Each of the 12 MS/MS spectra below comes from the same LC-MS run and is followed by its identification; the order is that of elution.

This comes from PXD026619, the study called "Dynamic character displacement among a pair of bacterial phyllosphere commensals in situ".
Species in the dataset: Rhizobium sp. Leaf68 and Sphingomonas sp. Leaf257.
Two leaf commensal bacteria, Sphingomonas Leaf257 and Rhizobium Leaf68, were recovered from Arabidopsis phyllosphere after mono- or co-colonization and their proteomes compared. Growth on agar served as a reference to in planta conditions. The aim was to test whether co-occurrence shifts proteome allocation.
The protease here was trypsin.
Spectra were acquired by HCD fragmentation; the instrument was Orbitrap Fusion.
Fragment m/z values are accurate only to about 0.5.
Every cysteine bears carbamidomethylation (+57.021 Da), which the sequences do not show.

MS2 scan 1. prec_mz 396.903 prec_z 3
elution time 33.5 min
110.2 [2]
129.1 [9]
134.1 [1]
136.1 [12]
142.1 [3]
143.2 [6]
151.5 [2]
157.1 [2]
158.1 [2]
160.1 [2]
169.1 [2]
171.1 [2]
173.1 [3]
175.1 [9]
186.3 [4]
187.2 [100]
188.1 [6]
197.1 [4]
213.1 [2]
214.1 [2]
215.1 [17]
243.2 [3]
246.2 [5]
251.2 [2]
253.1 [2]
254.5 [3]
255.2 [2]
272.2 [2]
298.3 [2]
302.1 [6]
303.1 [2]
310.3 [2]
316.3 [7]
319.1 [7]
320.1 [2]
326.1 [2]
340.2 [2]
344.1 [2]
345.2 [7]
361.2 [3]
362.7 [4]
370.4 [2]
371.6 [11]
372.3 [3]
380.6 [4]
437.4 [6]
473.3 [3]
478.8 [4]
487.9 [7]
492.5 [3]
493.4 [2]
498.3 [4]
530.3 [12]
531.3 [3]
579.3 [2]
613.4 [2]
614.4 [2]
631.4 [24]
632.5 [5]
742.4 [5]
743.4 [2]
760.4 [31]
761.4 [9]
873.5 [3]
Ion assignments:
mz,ion
175.1,y1+
246.2,y2+
345.2,y3+
173.1,y3++
473.3,y4+
530.3,y5+
631.4,y6+
760.4,y7+
873.5,y8+
437.4,y8++
487.9,y9++
215.1,b2+
613.4,y6-H2O+
371.6,y7-H2O++
197.1,b2-H2O+
187.2,a2+
531.3,y5+ iso1
632.5,y6+ iso1
761.4,y7+ iso1
Best candidate: TLTLETGKVAR
Certainty: confident
Close rivals: none found
Formula: C51H93N15O17 | Bonds covered: 9 of 10 | Residues whose order the peaks leave open: T1-L2

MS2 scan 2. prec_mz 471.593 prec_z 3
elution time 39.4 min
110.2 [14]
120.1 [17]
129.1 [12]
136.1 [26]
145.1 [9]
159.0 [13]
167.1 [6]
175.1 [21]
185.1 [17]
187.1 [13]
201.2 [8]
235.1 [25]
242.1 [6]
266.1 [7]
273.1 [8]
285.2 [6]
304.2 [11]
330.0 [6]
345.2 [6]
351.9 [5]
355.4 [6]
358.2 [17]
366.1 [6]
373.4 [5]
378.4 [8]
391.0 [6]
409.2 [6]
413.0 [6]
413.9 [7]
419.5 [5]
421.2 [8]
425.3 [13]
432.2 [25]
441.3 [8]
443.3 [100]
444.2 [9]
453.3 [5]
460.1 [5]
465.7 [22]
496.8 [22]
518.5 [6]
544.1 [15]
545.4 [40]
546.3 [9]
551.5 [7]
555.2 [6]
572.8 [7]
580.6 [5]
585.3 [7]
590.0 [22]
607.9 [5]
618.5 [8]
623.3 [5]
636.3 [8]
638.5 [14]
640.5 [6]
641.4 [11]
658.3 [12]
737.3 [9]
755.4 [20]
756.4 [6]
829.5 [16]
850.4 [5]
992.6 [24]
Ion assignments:
mz,ion
175.1,y1+
304.2,y2+
432.2,y3+
545.4,y4+
273.1,y4++
658.3,y5+
829.5,y7+
992.6,y8+
496.8,y8++
590.0,y10++
638.5,y11++
235.1,b2+
421.2,b4+
755.4,b7+
640.5,y5-H2O+
623.3,b6-H2O+
850.4,b8-H2O+
641.4,b6+ or y5-NH3+
465.7,p-H2O+++
136.1,immonium Y
756.4,b7+ iso1
Best candidate: HPSVYGNLLKER
Certainty: confident
Close rivals: none found
Formula: C63H101N19O18 | Bonds covered: 9 of 11 | Residues whose order the peaks leave open: S3-V4, G6-N7

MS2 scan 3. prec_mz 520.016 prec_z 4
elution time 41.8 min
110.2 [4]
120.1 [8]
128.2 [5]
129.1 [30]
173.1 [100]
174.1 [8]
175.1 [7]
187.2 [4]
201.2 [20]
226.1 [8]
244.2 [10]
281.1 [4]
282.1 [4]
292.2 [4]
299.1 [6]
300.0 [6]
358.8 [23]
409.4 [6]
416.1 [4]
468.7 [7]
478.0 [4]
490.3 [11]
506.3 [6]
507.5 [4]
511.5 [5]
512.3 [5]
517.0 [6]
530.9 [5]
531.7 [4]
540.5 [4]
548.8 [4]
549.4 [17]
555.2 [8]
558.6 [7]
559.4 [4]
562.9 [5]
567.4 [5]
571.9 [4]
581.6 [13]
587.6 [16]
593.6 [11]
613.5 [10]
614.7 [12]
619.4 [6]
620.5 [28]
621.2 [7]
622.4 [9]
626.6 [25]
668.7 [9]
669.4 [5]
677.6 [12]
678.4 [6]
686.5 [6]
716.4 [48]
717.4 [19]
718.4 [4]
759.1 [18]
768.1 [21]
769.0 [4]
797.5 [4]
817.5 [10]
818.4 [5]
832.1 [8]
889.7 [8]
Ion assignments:
mz,ion
490.3,y4+
619.4,y5+
716.4,y6+
358.8,y6++
817.5,y7+
571.9,y10++
686.5,y12++
768.1,y13++
832.1,y14++
889.7,y15++
593.6,y15+++
626.6,y16+++
201.2,b2+
613.5,y11-H2O++
759.1,y13-H2O++
173.1,a2+
110.2,immonium H
717.4,y6+ iso1
818.4,y7+ iso1
Best candidate: TVVDKYQTTSHTPEALMR
Certainty: confident
Close rivals: none found
Formula: C89H145N25O30S | Bonds covered: 10 of 17 | Residues whose order the peaks leave open: T1-V2, Q7-T8, T9-H11, A15-R18

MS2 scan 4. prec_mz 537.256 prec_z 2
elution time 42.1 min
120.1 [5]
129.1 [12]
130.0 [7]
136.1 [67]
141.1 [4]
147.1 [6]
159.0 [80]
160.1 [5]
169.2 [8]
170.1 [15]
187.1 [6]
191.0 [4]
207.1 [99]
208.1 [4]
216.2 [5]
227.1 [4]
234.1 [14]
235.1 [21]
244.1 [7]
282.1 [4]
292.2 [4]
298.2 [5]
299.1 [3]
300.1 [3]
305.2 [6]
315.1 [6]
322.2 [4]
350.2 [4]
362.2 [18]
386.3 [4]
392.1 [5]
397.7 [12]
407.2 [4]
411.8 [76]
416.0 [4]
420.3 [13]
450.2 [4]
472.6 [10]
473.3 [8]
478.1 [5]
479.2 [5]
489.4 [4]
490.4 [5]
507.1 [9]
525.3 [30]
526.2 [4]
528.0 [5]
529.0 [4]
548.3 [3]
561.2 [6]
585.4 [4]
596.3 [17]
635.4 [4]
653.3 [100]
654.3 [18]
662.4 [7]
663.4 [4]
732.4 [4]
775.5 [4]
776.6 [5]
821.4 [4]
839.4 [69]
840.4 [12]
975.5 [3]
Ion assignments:
mz,ion
147.1,y1+
234.1,y2+
305.2,y3+
362.2,y4+
525.3,y5+
596.3,y6+
653.3,y7+
839.4,y8+
420.3,y8++
235.1,b2+
478.1,b4+
129.1,y1-H2O+
216.2,y2-H2O+
635.4,y7-H2O+
821.4,y8-H2O+
207.1,a2+
450.2,a4+
136.1,immonium Y
159.0,immonium W
526.2,y5+ iso1
654.3,y7+ iso1
Best candidate: AYWGAYGASK
Certainty: confident
Close rivals: none found
Formula: C51H68N12O14 | Bonds covered: 8 of 9 | Residues whose order the peaks leave open: A1-Y2

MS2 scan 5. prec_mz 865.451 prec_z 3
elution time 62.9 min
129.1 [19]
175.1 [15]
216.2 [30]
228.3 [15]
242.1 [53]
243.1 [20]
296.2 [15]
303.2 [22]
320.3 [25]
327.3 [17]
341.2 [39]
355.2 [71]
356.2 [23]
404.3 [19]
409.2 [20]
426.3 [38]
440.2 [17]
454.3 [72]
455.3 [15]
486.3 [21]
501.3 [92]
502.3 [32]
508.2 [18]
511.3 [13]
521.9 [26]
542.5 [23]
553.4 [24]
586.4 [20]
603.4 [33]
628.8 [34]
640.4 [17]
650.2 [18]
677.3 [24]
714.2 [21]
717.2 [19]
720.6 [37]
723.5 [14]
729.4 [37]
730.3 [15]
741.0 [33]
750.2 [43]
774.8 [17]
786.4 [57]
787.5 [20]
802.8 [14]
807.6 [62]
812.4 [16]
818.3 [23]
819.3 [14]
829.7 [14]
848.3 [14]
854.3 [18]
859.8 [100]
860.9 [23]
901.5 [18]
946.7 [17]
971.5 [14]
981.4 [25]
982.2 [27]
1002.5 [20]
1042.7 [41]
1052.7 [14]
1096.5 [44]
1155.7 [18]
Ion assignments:
mz,ion
175.1,y1+
404.3,y4+
603.4,y6+
717.2,y7+
818.3,y8+
981.4,y9+
1096.5,y10+
720.6,y13++
812.4,y15++
320.3,b2+
729.4,b6+
971.5,b8+
486.3,b8++
1042.7,b9+
521.9,b9++
1155.7,b10+
750.2,b13++
807.6,b14++
303.2,b2-NH3+
741.0,b13-H2O++
859.8,p-H2O+++
730.3,b6+ iso1
819.3,y8+ iso1
Best candidate: YRPLAQIEAISKQDYTNAQASAR
Certainty: confident
Close rivals: none found
Formula: C112H180N34O37 | Bonds covered: 12 of 22 | Residues whose order the peaks leave open: Y1-R2, P3-Q6, I7-E8, S11-Q13, A18-Q19, A20-A22

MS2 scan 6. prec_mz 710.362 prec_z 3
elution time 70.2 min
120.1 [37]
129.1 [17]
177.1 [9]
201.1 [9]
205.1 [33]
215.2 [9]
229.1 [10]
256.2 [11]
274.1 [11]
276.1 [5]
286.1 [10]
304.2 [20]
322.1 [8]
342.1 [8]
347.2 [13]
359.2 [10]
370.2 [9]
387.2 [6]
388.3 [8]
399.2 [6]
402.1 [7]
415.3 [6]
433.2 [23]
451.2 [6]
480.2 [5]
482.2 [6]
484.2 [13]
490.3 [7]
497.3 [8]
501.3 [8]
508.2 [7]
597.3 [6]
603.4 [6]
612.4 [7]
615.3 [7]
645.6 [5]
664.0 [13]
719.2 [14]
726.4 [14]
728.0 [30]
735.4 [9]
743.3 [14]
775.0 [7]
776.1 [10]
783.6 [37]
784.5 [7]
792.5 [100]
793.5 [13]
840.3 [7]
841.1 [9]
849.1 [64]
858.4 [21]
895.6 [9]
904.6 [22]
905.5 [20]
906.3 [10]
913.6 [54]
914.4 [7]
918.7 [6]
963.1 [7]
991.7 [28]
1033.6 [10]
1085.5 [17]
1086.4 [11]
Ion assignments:
mz,ion
347.2,y3+
484.2,y4+
615.3,y5+
743.3,y6+
858.4,y7+
1085.5,y9+
664.0,y11++
728.0,y13++
792.5,y14++
849.1,y15++
913.6,y16++
963.1,y17++
991.7,y18++
205.1,b2+
304.2,b3+
433.2,b4+
129.1,y1-H2O+
597.3,y5-H2O+
726.4,y6-NH3+
783.6,y14-H2O++
904.6,y16-H2O++
286.1,b3-H2O+
415.3,b4-H2O+
914.4,b9-NH3+
177.1,a2+
120.1,immonium F
1086.4,y9+ iso1
Best candidate: FGVEIEGAKLNLDQMHAEK
Certainty: confident
Close rivals: none found
Formula: C93H149N25O30S | Bonds covered: 13 of 18 | Residues whose order the peaks leave open: G7-A8, K9-L10, N11-L12, A17-K19

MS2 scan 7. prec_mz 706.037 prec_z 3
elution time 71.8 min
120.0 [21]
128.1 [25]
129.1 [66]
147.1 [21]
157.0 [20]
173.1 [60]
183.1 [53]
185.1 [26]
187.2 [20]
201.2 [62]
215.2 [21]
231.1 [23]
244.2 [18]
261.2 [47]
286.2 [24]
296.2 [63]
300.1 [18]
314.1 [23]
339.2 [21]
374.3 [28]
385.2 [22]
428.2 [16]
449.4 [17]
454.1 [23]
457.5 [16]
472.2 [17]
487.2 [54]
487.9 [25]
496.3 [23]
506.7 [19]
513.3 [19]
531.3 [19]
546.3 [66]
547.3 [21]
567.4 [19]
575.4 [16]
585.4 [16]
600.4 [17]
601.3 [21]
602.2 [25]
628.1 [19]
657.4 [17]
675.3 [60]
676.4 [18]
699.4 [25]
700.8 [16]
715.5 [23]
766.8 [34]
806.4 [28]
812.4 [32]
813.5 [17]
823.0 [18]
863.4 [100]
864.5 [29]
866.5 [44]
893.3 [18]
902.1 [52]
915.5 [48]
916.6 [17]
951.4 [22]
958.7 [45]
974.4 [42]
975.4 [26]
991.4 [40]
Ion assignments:
mz,ion
147.1,y1+
261.2,y2+
374.3,y3+
546.3,y5+
675.3,y6+
806.4,y7+
863.4,y8+
991.4,y9+
496.3,y9++
601.3,y11++
766.8,y14++
823.0,y15++
866.5,y16++
902.1,y17++
958.7,y18++
201.2,b2+
385.2,b4+
472.2,b5+
585.4,b6+
915.5,b9+
506.7,b10++
129.1,y1-H2O+
974.4,y9-NH3+
296.2,b3-H2O+
567.4,b6-H2O+
173.1,a2+
286.2,a3+
547.3,y5+ iso1
676.4,y6+ iso1
864.5,y8+ iso1
916.6,b9+ iso1
975.4,y9-NH3+ iso1
Best candidate: VTLASLKSDPIQGMEGDINK
Certainty: confident
Close rivals: none found
Formula: C90H154N24O32S | Bonds covered: 15 of 19 | Residues whose order the peaks leave open: V1-T2, K7-D9, G16-D17

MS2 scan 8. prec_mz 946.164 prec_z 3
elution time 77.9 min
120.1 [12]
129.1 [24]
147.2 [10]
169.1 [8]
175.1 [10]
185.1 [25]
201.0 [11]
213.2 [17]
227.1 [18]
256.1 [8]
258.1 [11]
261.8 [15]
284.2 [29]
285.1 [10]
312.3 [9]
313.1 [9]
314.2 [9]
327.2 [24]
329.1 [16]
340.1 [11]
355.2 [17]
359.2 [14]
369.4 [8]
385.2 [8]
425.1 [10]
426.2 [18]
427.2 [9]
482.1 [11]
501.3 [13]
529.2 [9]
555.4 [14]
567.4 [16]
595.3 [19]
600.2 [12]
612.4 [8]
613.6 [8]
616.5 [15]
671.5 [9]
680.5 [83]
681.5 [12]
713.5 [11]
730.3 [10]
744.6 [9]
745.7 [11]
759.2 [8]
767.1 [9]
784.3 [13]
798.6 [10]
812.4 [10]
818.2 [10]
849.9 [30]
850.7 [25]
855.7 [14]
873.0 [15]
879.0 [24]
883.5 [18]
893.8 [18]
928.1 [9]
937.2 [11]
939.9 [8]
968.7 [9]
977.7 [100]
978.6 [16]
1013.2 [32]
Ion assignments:
mz,ion
175.1,y1+
616.5,y5+
680.5,y12++
849.9,y15++
893.8,y16++
977.7,y18++
1013.2,y19++
213.2,b2+
284.2,b3+
355.2,b4+
426.2,b5+
555.4,b6+
812.4,b8+
883.5,b9+
185.1,a2+
327.2,a4+
Best candidate: LVAAAEQEAPASPEIPEGTEMVKLTVR
Certainty: confident
Close rivals: none found
Formula: C123H206N32O42S | Bonds covered: 12 of 26 | Residues whose order the peaks leave open: L1-V2, Q7-E8, P10-A11, P13-I15, P16-V22, K23-V26

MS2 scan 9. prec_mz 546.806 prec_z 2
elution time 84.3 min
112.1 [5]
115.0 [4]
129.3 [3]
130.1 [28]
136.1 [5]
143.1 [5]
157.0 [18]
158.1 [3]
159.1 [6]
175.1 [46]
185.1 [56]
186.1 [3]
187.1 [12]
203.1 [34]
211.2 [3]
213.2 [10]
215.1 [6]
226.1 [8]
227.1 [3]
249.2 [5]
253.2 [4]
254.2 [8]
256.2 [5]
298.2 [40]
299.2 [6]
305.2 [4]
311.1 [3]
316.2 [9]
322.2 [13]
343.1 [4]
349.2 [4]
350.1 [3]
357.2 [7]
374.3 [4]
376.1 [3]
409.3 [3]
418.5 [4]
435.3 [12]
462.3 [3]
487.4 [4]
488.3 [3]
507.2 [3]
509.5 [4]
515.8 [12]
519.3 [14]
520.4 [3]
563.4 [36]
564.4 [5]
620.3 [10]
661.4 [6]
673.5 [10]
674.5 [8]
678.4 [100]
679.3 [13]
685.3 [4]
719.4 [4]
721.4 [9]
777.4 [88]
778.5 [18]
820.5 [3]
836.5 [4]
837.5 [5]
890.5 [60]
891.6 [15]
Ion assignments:
mz,ion
322.2,y2+
435.3,y3+
563.4,y4+
678.4,y5+
777.4,y6+
890.5,y7+
203.1,b2+
316.2,b3+
157.0,y1-H2O+
305.2,y2-NH3+
661.4,y5-NH3+
185.1,b2-H2O+
298.2,b3-H2O+
175.1,y1+ or a2+
564.4,y4+ iso1
679.3,y5+ iso1
778.5,y6+ iso1
891.6,y7+ iso1
Best candidate: TTLVDQLFR
Certainty: confident
Close rivals: none found
Formula: C49H81N13O15 | Bonds covered: 6 of 8 | Residues whose order the peaks leave open: F8-R9

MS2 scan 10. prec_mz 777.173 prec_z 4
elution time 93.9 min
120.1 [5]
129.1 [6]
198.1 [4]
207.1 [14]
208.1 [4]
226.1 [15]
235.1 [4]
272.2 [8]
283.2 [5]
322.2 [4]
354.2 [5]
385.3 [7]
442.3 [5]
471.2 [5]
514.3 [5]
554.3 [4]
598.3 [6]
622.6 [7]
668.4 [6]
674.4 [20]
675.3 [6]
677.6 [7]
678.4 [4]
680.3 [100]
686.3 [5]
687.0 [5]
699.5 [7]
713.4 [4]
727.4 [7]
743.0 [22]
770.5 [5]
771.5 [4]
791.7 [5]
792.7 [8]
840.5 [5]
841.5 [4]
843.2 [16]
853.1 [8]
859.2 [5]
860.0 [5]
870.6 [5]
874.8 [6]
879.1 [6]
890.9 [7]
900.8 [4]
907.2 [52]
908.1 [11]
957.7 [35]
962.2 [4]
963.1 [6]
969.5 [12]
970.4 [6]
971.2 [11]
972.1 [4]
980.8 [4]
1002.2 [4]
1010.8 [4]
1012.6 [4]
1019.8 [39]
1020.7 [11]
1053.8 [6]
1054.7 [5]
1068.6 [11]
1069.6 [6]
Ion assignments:
mz,ion
272.2,y2+
385.3,y3+
514.3,y4+
699.5,y6+
770.5,y7+
1012.6,y9+
686.3,y12++
743.0,y13++
792.7,y14++
843.2,y15++
907.2,y17++
971.2,y18++
1019.8,y19++
680.3,y19+++
598.3,b6+
727.4,b7+
840.5,b8+
969.5,b9+
1068.6,b10+
674.4,y19-H2O+++ or y19-NH3+++
970.4,b9+ iso1
1069.6,b10+ iso1
Best candidate: VKVDGVEIEVPQGATVLQACELAGKEIPR
Certainty: confident
Close rivals: none found
Formula: C135H229N37O44S | Bonds covered: 17 of 28 | Residues whose order the peaks leave open: V1-V6, G13-A14, Q18-C20, E21-L22, G24-K25, P28-R29

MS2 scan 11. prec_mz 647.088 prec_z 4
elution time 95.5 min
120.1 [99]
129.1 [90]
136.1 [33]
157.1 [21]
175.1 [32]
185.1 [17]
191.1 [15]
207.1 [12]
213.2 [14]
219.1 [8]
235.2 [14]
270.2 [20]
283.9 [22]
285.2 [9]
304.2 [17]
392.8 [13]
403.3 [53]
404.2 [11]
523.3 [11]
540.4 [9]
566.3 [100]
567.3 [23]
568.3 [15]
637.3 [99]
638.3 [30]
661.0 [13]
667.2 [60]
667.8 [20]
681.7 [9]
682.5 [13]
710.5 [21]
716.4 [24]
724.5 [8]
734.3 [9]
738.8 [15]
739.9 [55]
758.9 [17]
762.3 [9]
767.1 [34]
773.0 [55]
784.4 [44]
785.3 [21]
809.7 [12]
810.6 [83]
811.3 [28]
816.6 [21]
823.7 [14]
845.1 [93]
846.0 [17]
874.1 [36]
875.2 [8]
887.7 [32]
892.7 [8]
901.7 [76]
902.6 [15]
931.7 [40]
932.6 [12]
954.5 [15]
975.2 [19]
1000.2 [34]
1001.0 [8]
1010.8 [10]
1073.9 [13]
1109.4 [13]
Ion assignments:
mz,ion
175.1,y1+
304.2,y2+
403.3,y3+
566.3,y4+
637.3,y5+
784.4,y6+
392.8,y6++
954.5,y8+
738.8,y13++
874.1,y15++
931.7,y16++
1000.2,y17++
667.2,y17+++
1073.9,y18++
739.9,y19+++
773.0,y20+++
810.6,y21+++
157.1,b2+
270.2,b3+
724.5,b7+
758.9,b14++
816.6,b15++
845.1,b16++
901.7,b17++
975.2,b18++
1010.8,b19++
892.7,b17-H2O++
129.1,a2+
120.1,immonium F
136.1,immonium Y
404.2,y3+ iso1
567.3,y4+ iso1
638.3,y5+ iso1
785.3,y6+ iso1
Best candidate: GVLVAFHDNRPPNVDGLFAYVER
Certainty: confident
Close rivals: none found
Formula: C118H177N33O33 | Bonds covered: 17 of 22 | Residues whose order the peaks leave open: G1-V2, N9-R10, P11-V14

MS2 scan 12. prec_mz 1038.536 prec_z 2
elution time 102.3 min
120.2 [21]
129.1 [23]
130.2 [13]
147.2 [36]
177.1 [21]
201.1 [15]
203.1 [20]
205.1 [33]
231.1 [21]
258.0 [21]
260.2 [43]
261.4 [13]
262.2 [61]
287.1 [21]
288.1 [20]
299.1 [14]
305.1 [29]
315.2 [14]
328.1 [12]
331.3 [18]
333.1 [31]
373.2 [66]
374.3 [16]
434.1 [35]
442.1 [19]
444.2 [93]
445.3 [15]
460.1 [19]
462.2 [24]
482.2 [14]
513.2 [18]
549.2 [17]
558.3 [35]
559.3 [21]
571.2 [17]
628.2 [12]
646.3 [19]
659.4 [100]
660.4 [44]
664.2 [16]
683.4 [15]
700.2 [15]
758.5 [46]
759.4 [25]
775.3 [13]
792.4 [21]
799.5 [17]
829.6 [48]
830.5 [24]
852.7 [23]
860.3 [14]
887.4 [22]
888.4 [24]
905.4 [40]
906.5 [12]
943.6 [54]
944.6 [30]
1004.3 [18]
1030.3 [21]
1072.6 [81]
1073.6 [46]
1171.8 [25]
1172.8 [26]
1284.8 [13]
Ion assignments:
mz,ion
147.2,y1+
260.2,y2+
373.2,y3+
444.2,y4+
558.3,y5+
659.4,y6+
758.5,y7+
829.6,y8+
943.6,y9+
1072.6,y10+
1171.8,y11+
1284.8,y12+
205.1,b2+
262.2,b3+
333.1,b4+
462.2,b5+
549.2,b6+
664.2,b7+
792.4,b8+
905.4,b9+
129.1,y1-H2O+
315.2,b4-H2O+
646.3,b7-H2O+
775.3,b8-NH3+
887.4,b9-H2O+
888.4,b9-NH3+
177.1,a2+
305.1,a4+
434.1,a5+
120.2,immonium F
374.3,y3+ iso1
445.3,y4+ iso1
660.4,y6+ iso1
759.4,y7+ iso1
830.5,y8+ iso1
906.5,b9+ iso1
944.6,y9+ iso1
1073.6,y10+ iso1
Best candidate: GFGAESDQIVENAVTNALLK
Certainty: confident
Close rivals: none found
Formula: C90H146N24O32 | Bonds covered: 18 of 19 | Residues whose order the peaks leave open: G1-F2